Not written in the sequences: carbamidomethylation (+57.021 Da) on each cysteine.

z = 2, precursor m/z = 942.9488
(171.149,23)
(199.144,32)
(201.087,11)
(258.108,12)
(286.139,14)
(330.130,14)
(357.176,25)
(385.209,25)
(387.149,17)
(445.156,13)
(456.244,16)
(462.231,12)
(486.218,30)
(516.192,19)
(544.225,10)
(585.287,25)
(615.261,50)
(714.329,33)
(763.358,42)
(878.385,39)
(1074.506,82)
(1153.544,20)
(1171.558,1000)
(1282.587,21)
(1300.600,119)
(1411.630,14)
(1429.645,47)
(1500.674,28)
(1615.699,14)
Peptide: VVADAEEPPVDTAESAER, 0.99
Modifications: none
Formula: C78H125N21O33
Error: +4.3 ppm
Explained intensity: 94%
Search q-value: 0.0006
Neutral mass: 1883.883 Da
Order not shown by the fragments: P9-V10, T12-E14, S15-R18
Assignments:
1171.56: y11
1300.60: y12
1074.51: y10
1429.65: y13
763.36: y7
878.39: y8
714.33: b7
199.14: b2
1500.67: y14
357.18: internal VADA
385.21: b4
585.29: b6
171.15: a2
1282.59: y12-18
1153.54: y11-18
387.15: internal ADAE
456.24: b5
330.13: internal AEE
1411.63: y13-18
286.14: internal VAD
1615.70: y15
445.16: internal DAEE
462.23: y4
258.11: internal ADA
201.09: internal AE

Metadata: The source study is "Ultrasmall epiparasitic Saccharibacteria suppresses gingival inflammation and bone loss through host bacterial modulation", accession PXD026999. Origin (species): Schaalia odontolytica. Experimental condition: material: cell wall; medium: brain heart infusion (BHI) broth; time: 24 h growth; extract: mutanolysin-released cell wall proteins. Enzymatic digestion was performed using trypsin. The instrument in this experiment was Orbitrap Fusion.